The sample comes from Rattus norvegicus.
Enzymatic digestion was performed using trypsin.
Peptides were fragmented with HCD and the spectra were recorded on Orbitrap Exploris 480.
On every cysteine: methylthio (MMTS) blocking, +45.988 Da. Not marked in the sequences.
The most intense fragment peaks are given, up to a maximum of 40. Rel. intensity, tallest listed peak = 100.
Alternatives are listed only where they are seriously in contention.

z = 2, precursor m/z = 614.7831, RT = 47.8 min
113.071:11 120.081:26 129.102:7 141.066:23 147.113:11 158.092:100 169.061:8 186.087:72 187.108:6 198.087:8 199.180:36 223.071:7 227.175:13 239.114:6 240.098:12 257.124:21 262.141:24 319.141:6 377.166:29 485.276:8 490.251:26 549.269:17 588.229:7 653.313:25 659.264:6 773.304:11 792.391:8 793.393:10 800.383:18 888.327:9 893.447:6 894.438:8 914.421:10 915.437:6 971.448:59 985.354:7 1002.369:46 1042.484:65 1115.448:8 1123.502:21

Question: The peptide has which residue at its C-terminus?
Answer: Residue: arginine (R).

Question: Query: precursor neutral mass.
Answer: Multiplying (m/z − 1.00728) by 2 gives a neutral mass of 1227.552 Da.

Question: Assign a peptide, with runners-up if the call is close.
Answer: IINDNATYCR
ID confidence: good

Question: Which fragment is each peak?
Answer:
588.229 y4+
659.264 y5+ +A
773.304 y6+ +N
888.327 y7+ +D
1002.369 y8+ +N
1115.448 y9+ +I
227.175 b2+ +II
158.092 y1-NH3+
985.354 y8-NH3+
199.180 a2+

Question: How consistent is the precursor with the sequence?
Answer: A theoretical m/z of 614.7761 puts the error at +11.4 ppm.

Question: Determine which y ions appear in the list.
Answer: y4, y5, y6, y7, y8 and y9.